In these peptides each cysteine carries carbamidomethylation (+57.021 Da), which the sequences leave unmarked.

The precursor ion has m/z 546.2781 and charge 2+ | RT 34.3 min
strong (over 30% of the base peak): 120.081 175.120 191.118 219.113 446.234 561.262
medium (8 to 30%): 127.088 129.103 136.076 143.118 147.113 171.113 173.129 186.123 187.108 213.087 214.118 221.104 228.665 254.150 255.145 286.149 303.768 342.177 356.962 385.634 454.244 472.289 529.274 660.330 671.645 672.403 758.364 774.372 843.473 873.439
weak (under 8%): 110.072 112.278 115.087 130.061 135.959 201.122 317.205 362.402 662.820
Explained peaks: imm. F 120.08 | int(AV-CO) 143.12 | int(AV) 171.11 | y1 175.12 | int(VN-CO) 186.12 | a2 191.12 | int(VN) 214.12 | b2 219.11 | y3-NH3 342.18 | y4 446.23 | y5 561.26 | y6 660.33 | y7 774.37 | y8 873.44
Matches:
1. FAVNVDSPSR: high, 99%
Molecular formula: C47H74N14O16; Calculated mass: 1090.5407 Da; Error: +0.8 ppm; Share of listed intensity explained: 57%; Cleavages seen: 6 of 9; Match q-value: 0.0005; Protein match: Homogentisate 1,2-dioxygenase (Hgd, Q9VKJ0); Location: 189-198; Protein's organism: Drosophila melanogaster; Neutral mass: 1090.542 Da; Residues whose order the peaks leave open: F1-A2, S7-S9

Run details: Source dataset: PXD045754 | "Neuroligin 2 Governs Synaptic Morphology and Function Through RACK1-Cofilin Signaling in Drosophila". Species sampled: Drosophila melanogaster. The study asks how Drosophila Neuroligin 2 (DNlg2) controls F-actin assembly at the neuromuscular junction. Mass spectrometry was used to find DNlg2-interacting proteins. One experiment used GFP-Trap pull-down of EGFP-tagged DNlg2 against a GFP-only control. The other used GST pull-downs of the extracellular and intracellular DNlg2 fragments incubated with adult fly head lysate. Sample conditions: extract: affinity pull-down. Proteolysis was carried out with trypsin. Instrument and fragmentation method: Q Exactive, HCD.